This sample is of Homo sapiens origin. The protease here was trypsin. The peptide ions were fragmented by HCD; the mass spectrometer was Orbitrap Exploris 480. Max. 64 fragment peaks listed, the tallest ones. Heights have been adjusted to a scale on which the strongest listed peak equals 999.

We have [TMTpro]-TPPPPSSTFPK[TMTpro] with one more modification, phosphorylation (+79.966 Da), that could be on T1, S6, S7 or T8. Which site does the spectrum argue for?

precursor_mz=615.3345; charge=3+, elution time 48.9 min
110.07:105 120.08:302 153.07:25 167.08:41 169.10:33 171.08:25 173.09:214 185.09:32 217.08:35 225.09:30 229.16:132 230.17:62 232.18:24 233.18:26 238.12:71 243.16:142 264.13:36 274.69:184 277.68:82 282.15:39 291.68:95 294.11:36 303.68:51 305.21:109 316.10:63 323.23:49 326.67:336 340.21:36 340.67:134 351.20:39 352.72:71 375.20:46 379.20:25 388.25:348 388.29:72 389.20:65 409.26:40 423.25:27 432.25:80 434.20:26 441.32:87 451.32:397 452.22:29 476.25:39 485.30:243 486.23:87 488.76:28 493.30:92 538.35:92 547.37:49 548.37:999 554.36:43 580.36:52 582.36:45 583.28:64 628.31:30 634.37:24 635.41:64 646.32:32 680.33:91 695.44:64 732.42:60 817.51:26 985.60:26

For b1 at 486.23, b2 at 583.28 and b3 at 680.33, T1 gives a match and placement on S6 gives none. The ions b1 at 486.23, b2 at 583.28 and b3 at 680.33 fit T1 and not S7. Looking at b1 at 486.23, b2 at 583.28 and b3 at 680.33, the match is with T1, not with T8. It is on T1, making the peptide [TMTpro]-T[Phospho]PPPPSSTFPK[TMTpro].

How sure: very high
Peak assignments: y1 451.32, y2 548.37, y2++ 274.69, y3 695.44, b1 486.23, b2 583.28, b3 680.33, b2-H3PO4 485.30, b3-H3PO4 582.36, internal-PS-H2O 167.08, internal-PS 185.09, internal-PPS-H2O 264.13, internal-PPS 282.15, internal-PPPS 379.20, internal-PPPPS 476.25, imm. F 120.08, cleaved tag 305.21